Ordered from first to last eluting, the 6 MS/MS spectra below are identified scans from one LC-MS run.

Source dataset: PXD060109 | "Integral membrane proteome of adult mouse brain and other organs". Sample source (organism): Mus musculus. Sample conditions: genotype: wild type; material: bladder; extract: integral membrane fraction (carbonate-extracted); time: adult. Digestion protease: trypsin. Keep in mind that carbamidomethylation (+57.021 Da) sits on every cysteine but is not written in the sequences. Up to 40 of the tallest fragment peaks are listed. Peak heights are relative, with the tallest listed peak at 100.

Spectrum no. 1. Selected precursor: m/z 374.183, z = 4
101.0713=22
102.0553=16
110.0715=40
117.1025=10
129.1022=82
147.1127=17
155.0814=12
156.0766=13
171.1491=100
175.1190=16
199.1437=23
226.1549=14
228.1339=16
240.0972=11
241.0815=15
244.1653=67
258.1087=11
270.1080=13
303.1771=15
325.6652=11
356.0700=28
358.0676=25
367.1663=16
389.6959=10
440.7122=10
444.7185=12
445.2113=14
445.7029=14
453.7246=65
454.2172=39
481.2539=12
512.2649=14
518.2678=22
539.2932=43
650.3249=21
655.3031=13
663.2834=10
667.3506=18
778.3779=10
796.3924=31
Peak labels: 175.1190 y1 +R, 303.1771 y2 +Q, 518.2678 y4 +SQ, 481.2539 b5, 367.1663 b8-NH3 2+, 101.0713 imm Q, 102.0553 imm E, 110.0715 imm H
Likeliest peptide: KASGHPGDPESQQR [0.90]

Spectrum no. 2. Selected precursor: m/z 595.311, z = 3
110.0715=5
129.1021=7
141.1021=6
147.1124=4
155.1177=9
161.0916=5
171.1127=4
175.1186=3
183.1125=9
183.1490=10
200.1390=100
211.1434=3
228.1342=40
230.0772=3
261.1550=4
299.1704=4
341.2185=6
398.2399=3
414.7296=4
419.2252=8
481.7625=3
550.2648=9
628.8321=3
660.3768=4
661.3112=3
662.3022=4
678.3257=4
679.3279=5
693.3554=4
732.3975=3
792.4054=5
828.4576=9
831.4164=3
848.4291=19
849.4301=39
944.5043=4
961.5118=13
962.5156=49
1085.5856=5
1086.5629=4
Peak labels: 175.1186 y1 +R, 660.3768 y5, 828.4576 y7 +PA, 414.7296 y7 2+, 1086.5629 y10 +SGN, 628.8321 y12 2+ +GL, 693.3554 y13 2+ +E, 161.0916 a2
Likeliest peptide: TSPIEGLSGNPADLEKR [0.90]

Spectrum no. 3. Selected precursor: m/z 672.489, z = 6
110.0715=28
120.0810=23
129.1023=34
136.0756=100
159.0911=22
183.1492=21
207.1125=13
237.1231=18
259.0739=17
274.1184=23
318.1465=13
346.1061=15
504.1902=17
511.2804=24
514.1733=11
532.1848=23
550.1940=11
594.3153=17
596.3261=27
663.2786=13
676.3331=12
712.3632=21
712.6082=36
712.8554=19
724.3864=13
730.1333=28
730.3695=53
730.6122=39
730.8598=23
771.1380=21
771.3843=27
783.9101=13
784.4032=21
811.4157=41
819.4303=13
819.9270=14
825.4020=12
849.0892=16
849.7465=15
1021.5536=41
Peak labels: 596.3261 y6, 724.3864 y7 +Q, 811.4157 y8 +S, 1021.5536 y10 +PI, 511.2804 y10 2+, 783.9101 y15 2+, 819.4303 y16 2+ +A, 784.4032 y22 3+, 849.0892 y24 3+ +GH, 550.1940 b4, 663.2786 b5 +I, 259.0739 b2-H2O, 346.1061 b3-H2O, 532.1848 b4-H2O, 274.1184 internal-SW, 110.0715 imm H, 136.0756 imm Y, 159.0911 imm W, 819.9270 y16 2+ 13C
Likeliest peptide: EM[+15.9949]SWIADTYASTIGHYDINAHACVTGKPISQGGIHGR [0.90]

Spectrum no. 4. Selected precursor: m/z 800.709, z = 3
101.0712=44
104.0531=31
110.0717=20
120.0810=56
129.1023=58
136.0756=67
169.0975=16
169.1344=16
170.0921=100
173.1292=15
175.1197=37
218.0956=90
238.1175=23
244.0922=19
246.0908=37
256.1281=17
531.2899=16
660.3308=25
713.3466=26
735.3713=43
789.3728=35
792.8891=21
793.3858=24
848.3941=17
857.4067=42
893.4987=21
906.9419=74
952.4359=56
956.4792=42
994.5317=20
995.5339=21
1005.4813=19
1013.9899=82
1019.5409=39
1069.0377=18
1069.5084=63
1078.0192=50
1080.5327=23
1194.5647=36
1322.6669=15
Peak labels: 175.1197 y1 +R, 531.2899 y4 +EIN, 660.3308 y5 +E, 789.3728 y6 +E, 952.4359 y7 +Y, 1080.5327 y8 +K, 1194.5647 y9 +N, 1322.6669 y10 +K, 735.3713 y11 2+ +F, 792.8891 y12 2+ +D, 857.4067 y13 2+ +E, 906.9419 y14 2+ +V, 956.4792 y15 2+ +V, 1013.9899 y16 2+ +D, 1078.0192 y17 2+ +Q, 246.0908 b2 +NM, 848.3941 y13-H2O 2+, 1005.4813 y16-NH3 2+, 1069.5084 y17-NH3 2+, 218.0956 a2, 244.0922 internal-QD, 101.0712 imm Q, 104.0531 imm M, 120.0810 imm F, 136.0756 imm Y, 793.3858 y12 2+ 13C
Likeliest peptide: NMQDVVEDFKNKYEEEINR [0.99]

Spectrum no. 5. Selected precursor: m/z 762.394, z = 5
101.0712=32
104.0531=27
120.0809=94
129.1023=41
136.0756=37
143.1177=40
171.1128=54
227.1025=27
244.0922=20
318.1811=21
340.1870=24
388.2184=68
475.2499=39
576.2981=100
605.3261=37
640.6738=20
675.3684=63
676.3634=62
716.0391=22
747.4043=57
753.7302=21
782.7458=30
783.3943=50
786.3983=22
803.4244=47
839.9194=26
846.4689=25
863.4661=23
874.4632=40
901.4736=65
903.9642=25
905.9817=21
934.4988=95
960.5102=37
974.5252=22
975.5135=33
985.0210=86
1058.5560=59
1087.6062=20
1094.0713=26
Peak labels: 388.2184 y4, 475.2499 y5 +S, 576.2981 y6 +T, 675.3684 y7 +V, 803.4244 y8 +Q, 874.4632 y9 +A, 975.5135 y10 +T, 839.9194 b16 2+, 903.9642 b17 2+ +K, 960.5102 b18 2+ +I, 640.6738 b18 3+, 716.0391 b20 3+ +PE, 753.7302 b21 3+ +I, 782.7458 b22 3+ +S, 901.4736 b25 3+ +IQD, 129.1023 y1-H2O, 786.3983 y8-NH3, 227.1025 internal-PE, 244.0922 internal-QD, 340.1870 internal-IPE, 101.0712 imm Q, 104.0531 imm M
Likeliest peptide: RAPSVANIGSHCDLSLKIPEISIQDMTAQVTSPSGK [0.90]
Another precursor seems to contribute: VAFTGSTEVGHLIQVAAGSSNLK, charge 3, m/z 762.74; its peaks: 171.1128 b2, 318.1811 b3, 605.3261 y6, 676.3634 y7, 846.4689 y9, 974.5252 y10, 1087.6062 y11

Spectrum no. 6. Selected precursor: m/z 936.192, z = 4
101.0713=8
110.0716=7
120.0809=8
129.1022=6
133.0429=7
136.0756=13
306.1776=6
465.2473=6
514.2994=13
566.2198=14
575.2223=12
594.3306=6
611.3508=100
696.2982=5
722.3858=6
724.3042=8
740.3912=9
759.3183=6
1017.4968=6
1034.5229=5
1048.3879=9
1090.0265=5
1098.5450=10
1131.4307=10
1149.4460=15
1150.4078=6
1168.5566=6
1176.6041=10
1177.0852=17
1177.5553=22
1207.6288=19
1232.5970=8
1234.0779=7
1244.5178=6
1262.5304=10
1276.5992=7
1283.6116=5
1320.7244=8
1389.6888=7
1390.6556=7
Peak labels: 514.2994 y5, 611.3508 y6 +P, 306.1776 y6 2+, 740.3912 y7 +E, 1017.4968 y9 +NY, 1276.5992 y11 +VC, 1389.6888 y12 +L, 1098.5450 y19 2+, 1176.6041 y21 2+ +GV, 759.3183 b7, 1048.3879 b9 +CE, 1149.4460 b10 +T, 575.2223 b10 2+, 1262.5304 b11 +L, 724.3042 b13 2+ +QG, 129.1022 y1-H2O, 594.3306 y6-NH3, 722.3858 y7-H2O, 1090.0265 y19-NH3 2+, 1131.4307 b10-H2O, 566.2198 b10-H2O 2+, 1244.5178 b11-H2O, 465.2473 internal-PPGNV, 101.0713 imm Q, 110.0716 imm H, 120.0809 imm F, 133.0429 imm C(cam), 136.0756 imm Y
Likeliest peptide: IGCGSHFCETLQGVEEANIHLLVCNYEPPGNVK [0.90]